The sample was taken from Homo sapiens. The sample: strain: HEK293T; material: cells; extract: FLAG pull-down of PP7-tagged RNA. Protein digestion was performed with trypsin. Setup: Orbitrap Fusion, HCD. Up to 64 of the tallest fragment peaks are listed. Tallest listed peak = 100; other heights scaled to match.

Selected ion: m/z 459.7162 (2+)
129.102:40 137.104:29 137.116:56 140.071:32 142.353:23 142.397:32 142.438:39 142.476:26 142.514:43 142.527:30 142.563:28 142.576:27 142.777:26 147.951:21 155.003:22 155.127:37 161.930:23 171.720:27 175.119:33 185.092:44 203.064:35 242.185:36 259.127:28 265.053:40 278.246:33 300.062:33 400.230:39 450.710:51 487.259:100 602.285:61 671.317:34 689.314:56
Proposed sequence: QTSDSSSAK[Label:13C(6)15N(2)]
ID confidence: firm
Modifications: a heavy SILAC label on K9
Calculated monoisotopic mass: 917.4182 Da
Mass error: -0.3 ppm
Bond coverage: 5 of 8
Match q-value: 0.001
Order taken from the database: Q1-T2, S6-A8
Explained peaks: 137.116 (y1-H2O) | 155.127 (y1) | 400.230 (y4) | 450.710 (precursor-H2O²⁺) | 487.259 (y5) | 602.285 (y6) | 671.317 (y7-H2O) | 689.314 (y7)